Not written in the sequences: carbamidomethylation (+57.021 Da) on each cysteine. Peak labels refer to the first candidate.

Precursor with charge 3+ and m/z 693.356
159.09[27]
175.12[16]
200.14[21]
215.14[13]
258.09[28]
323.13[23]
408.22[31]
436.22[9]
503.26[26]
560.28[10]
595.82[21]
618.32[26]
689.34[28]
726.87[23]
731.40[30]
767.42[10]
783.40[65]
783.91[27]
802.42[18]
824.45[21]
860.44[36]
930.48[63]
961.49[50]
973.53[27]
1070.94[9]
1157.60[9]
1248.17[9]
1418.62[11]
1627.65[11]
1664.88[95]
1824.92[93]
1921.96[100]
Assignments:
175.12 y1 +R
595.82 y11^2
726.87 y13^2 +FD
783.40 y14^2 +L
1664.88 y15 +V
1824.92 y16 +C
1921.96 y17 +P
961.49 y17^2
973.53 y9-NH3
258.09 int. PC
Putative IDs:
1) GVPCVLFDEASRPGGVVYR, strong
Modified residues: only the fixed ones | Molecular formula: C92H144N26O27S | Theoretical neutral mass: 2077.0415 Da | Bonds covered: 7 of 18 | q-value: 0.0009 | Taxon: Pseudomonas aeruginosa | Measured neutral mass: 2077.046 Da

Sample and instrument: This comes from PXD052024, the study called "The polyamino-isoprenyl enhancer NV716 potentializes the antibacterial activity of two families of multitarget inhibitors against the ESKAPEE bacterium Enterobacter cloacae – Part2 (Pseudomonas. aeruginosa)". Source species: Pseudomonas aeruginosa BWHPSA046. Recorded for this sample: strain: PAO1; material: total cell lysate; extract: streptavidin enrichment of desthiobiotin-clicked proteins. Digestion was done with trypsin. Instrument of acquisition: Q Exactive Plus. Fragments with a clear isotope pattern were recalculated as singly charged ions.